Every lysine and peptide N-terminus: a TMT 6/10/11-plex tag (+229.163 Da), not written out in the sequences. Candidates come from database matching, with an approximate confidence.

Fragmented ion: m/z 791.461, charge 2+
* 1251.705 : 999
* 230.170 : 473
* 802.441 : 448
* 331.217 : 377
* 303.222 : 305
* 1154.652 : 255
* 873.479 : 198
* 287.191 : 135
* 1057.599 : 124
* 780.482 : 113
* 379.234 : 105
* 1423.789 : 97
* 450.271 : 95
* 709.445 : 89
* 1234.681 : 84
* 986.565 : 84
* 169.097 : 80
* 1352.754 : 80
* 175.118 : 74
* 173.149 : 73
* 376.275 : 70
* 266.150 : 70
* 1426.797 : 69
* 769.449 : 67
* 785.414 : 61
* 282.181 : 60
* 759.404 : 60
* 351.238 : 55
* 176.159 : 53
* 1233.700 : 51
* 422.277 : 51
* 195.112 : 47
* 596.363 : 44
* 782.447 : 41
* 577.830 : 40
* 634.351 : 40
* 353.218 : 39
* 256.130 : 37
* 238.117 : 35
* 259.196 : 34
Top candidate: TPPALAPASLTSAR
Chance of being right: 99%
Other candidates: none in contention
Elemental formula: C67[13C]4H121N18[15N]O21; Explained intensity: 83%; Bond coverage: 8 of 13; Species: Canis lupus; Order taken from the database: P7-A8, S9-A13
Annotation: 169.10 is int PA; 175.12 is y1; 195.11 is int PP; 230.17 is whole tag; 238.12 is int PAS-H2O; 256.13 is int PAS; 266.15 is int PPA; 282.18 is int PAL; 303.22 is a1; 331.22 is b1; 353.22 is int PALA; 379.23 is int PPAL; 450.27 is int PPALA; 577.83 is y12²⁺; 596.36 is b4; 634.35 is y6; 709.45 is b5; 780.48 is b6; 785.41 is y8-NH3; 802.44 is y8; 873.48 is y9; 986.57 is y10; 1057.60 is y11; 1154.65 is y12; 1233.70 is y13-H2O; 1234.68 is y13-NH3; 1251.71 is y13

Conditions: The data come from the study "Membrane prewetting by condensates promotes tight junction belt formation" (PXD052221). The sample comes from Canis lupus familiaris. Recorded for this sample: strain: MDCK-II. Protease: trypsin. The peptides were measured on Orbitrap Fusion Lumos.